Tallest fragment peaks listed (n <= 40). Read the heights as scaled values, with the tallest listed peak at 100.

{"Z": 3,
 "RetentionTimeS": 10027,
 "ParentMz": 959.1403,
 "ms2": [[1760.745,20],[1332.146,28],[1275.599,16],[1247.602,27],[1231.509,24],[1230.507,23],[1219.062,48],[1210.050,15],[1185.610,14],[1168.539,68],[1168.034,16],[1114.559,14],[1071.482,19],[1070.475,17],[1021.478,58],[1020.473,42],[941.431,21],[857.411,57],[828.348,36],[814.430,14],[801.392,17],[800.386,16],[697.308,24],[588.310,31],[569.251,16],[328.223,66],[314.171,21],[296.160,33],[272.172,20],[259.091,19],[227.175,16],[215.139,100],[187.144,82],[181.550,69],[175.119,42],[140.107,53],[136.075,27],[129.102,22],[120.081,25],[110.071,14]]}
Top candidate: EK(prop)ITAQSIEELC(cam)AVNLYGPDAQVDR (confidence 0.35)
Measured neutral mass: 2874.399 Da
Ion assignments:
| m/z | ion |
|---|---|
| 175.119 | y1+ |
| 588.310 | y5+ |
| 800.386 | y7+ |
| 857.411 | y8+ |
| 1020.473 | y9+ |
| 1247.602 | y11+ |
| 314.171 | b2+ |
| 814.430 | b7+ |
| 1185.610 | b10+ |
| 296.160 | b2-H2O+ |
| 136.075 | immonium Y |

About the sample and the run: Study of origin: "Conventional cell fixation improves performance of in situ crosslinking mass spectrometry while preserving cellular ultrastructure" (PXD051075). The study covers Escherichia coli and Homo sapiens. Sample details: strain: A549; material: cells; treatment: 4% formaldehyde fixation; dose: 1 mM labeling reagent; time: 30 min labeling; medium: Ham's F-12K with 10% FBS. The digesting enzyme was trypsin. Precursors were fragmented using HCD; instrument: Orbitrap Eclipse.